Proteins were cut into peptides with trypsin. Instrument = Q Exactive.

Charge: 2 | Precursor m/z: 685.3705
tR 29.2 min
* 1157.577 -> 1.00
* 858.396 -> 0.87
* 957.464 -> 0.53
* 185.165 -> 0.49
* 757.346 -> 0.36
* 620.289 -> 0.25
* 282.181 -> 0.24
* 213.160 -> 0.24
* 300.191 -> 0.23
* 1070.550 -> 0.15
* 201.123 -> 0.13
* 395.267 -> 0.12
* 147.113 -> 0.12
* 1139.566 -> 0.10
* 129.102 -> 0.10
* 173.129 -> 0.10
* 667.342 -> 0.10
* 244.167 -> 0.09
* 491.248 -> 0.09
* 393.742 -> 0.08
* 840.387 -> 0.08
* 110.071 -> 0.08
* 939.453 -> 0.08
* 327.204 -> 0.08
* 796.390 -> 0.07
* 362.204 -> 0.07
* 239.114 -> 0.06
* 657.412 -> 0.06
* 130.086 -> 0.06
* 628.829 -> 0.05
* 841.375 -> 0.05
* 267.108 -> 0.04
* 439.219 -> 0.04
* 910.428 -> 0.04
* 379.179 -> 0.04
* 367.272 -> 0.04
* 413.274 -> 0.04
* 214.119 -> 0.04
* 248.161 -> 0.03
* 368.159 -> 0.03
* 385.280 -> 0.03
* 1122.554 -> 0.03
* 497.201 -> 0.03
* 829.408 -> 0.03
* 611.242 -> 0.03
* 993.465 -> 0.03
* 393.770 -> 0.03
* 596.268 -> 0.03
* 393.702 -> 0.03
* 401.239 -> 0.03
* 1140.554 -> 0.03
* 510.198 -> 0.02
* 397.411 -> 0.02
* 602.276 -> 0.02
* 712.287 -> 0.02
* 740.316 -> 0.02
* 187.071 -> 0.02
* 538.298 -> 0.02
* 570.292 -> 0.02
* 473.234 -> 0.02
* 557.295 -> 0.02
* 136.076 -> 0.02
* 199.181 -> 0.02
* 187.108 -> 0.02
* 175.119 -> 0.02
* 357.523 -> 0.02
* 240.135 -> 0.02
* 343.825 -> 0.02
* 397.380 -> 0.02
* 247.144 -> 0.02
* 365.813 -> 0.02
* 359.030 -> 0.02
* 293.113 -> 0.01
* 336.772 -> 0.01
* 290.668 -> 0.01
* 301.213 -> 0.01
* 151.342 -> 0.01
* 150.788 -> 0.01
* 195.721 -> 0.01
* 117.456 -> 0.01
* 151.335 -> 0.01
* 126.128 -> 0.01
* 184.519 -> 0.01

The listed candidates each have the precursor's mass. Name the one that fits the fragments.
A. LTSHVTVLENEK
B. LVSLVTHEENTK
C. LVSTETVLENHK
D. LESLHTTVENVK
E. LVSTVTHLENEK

B, namely LVSLVTHEENTK.

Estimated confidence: firm
Peak labels:
110.071 → Imm-H
129.102 → y1-H2O
130.086 → y1-NH3
147.113 → y1
173.129 → int SL-CO
185.165 → a2
187.108 → int VS
201.123 → int SL
213.160 → b2
239.114 → int TH
248.161 → y2
267.108 → int HE
282.181 → b3-H2O
300.191 → b3
362.204 → y3
368.159 → int THE
379.179 → y6²⁺
385.280 → a4
395.267 → b4-H2O
401.239 → int SLVT
413.274 → b4
473.234 → y4-H2O
491.248 → y4
497.201 → int THEE
510.198 → int HEEN
570.292 → y10-H2O²⁺
602.276 → y5-H2O
620.289 → y5
628.829 → y11²⁺
740.316 → y6-NH3
757.346 → y6
840.387 → y7-H2O
841.375 → y7-NH3
858.396 → y7
939.453 → y8-H2O
957.464 → y8
1070.550 → y9
1139.566 → y10-H2O
1140.554 → y10-NH3
1157.577 → y10